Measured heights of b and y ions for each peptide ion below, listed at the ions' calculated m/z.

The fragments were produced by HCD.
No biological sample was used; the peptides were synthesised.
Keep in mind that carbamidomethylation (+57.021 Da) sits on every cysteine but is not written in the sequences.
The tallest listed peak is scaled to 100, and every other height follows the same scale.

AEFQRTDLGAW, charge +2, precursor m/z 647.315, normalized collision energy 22
201.087,"11" b2
205.097,"81" y1
276.134,"21" y2
333.156,"14" y3
348.155,"2" b3
446.240,"5" y4
476.214,"2" b4
481.241,"1" b8^2+
509.751,"15" b9^2+
545.270,"30" b10^2+
547.275,"17" y9^2+
561.267,"2" y5
611.796,"1" y10^2+
632.315,"6" b5
662.314,"3" y6
733.363,"3" b6
818.416,"7" y7
848.390,"10" b7
946.474,"7" y8
961.474,"32" b8
1018.495,"25" b9
1089.532,"100" b10
1093.542,"14" y9

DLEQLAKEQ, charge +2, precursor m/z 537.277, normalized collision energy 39
147.076,"33" y1
229.118,"100" b2
276.119,"8" y2
358.161,"35" b3
404.214,"52" y3
475.251,"39" y4
486.219,"21" b4
588.335,"17" y5
599.304,"12" b5
670.341,"6" b6
716.394,"5" y6
845.436,"6" y7
927.478,"9" b8

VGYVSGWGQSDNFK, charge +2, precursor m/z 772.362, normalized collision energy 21
147.113,"5" y1
294.181,"5" y2
320.160,"58" b3
408.224,"5" y3
419.229,"32" b4
506.261,"16" b5
563.282,"11" b6
610.283,"21" y5
612.786,"16" y11^2+
694.318,"21" y12^2+
722.828,"11" y13^2+
738.342,"11" y6
749.362,"21" b7
795.363,"68" y7
934.442,"5" b9
981.442,"26" y8
1038.464,"53" y9
1125.496,"100" y10
1224.564,"21" y11

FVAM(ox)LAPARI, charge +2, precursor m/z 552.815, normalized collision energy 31
132.102,"2" y1
247.144,"51" b2
288.203,"3" y2
318.181,"25" b3
359.240,"2" y3
394.228,"11" y7^2+
429.747,"24" y8^2+
456.293,"100" y4
465.217,"18" b4
479.281,"3" y9^2+
487.268,"1" b9^2+
527.330,"93" y5
578.301,"5" b5
640.414,"85" y6
649.338,"4" b6
787.449,"28" y7
858.487,"85" y8
957.555,"3" y9

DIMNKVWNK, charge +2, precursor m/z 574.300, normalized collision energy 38
147.113,"100" y1
229.118,"86" b2
261.156,"74" y2
447.235,"81" y3
546.303,"55" y4
674.398,"23" y5
701.365,"26" b6
788.441,"32" y6
919.482,"42" y7

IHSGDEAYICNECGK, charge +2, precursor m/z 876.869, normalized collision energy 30
147.113,"2" y1
204.134,"8" y2
251.150,"100" b2
338.182,"20" b3
364.165,"23" y3
493.208,"8" y4
510.231,"7" b5
607.250,"14" y5
639.273,"8" b6
710.310,"15" b7
767.281,"39" y6
820.327,"88" y14^2+
873.374,"21" b8
880.365,"25" y7
986.458,"15" b9
1043.428,"24" y8
1114.466,"15" y9
1146.488,"2" b10
1243.508,"12" y10
1260.531,"2" b11
1358.535,"5" y11
1389.574,"8" b12
1415.557,"21" y12
1502.589,"69" y13

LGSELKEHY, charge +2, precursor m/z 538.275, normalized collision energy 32
171.113,"49" b2
182.081,"40" y1
258.145,"19" b3
319.140,"60" y2
345.184,"9" y5^2+
387.187,"23" b4
409.706,"5" y6^2+
447.738,"27" b8^2+
448.183,"27" y3
453.222,"62" y7^2+
481.733,"100" y8^2+
500.271,"8" b5
576.278,"50" y4
689.362,"61" y5
757.409,"10" b7
818.404,"19" y6
894.468,"12" b8
905.436,"42" y7
962.458,"88" y8

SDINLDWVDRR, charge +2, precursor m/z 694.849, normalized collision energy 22
175.119,"5" y1
316.150,"1" b3
331.220,"46" y2
366.201,"13" y5^2+
430.193,"4" b4
537.278,"2" y8^2+
543.277,"5" b5
593.820,"100" y9^2+
658.304,"20" b6
731.395,"25" y5
844.384,"4" b7
846.422,"1" y6
943.452,"3" b8
1058.479,"14" b9
1214.580,"2" b10

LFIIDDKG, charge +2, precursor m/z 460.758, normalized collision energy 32
204.134,"43" y2
261.160,"100" b2
319.161,"60" y3
374.244,"5" b3
434.188,"84" y4
547.272,"94" y5
660.356,"97" y6
807.425,"34" y7

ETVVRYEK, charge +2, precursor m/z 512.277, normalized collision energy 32
147.113,"57" y1
231.098,"20" b2
397.232,"35" y6^2+
447.756,"56" y7^2+
595.320,"60" y4
694.388,"79" y5
793.457,"100" y6
877.441,"54" b7